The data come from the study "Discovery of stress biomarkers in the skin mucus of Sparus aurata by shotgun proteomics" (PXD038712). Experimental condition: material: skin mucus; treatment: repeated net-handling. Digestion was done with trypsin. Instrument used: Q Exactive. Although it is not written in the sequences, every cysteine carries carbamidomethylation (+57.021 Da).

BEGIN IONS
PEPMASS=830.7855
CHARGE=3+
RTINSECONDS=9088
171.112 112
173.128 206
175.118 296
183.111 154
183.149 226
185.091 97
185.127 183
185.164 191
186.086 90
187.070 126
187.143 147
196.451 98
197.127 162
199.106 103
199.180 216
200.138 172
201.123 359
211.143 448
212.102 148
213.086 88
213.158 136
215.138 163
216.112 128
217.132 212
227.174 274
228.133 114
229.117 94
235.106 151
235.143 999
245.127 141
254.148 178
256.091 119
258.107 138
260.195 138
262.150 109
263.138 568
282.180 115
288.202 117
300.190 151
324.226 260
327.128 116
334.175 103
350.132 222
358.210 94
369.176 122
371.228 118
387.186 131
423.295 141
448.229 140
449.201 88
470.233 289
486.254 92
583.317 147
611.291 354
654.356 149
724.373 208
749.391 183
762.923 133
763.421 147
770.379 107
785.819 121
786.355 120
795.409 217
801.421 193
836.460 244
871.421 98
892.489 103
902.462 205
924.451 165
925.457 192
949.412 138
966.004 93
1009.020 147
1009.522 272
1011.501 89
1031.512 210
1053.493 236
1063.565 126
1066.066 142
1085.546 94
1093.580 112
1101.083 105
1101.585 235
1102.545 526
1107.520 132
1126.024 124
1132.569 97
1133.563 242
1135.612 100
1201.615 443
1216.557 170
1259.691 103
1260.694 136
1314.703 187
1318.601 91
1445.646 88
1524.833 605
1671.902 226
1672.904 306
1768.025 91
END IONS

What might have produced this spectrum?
{"VYADASLVFPLIVAETFALHADK": "90%"}

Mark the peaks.
a2 (235.14) | y14 (1524.83) | b2 (263.14) | y10 (1102.55) | y11 (1201.62) | y15 M+1 (1672.90) | y4 (470.23) | internal-PLI (324.23) | y15++ (836.46) | y15 (1671.90) | internal-YAD (350.13) | y9 (1031.51) | y8 (902.46) | y7 (801.42) | y12 (1314.70) | internal-SLV (300.19) | y6 (654.36) | y5 (583.32) | y14++ M+1 (763.42) | internal-PLIV (423.30) | b2-H2O (245.13) | internal-ADA (258.11) | y14++ (762.92) | internal-DASL (387.19) | internal-ASLV (371.23) | internal-SLV-H2O (282.18) | b3 (334.18) | internal-FPL (358.21) | b4 (449.20)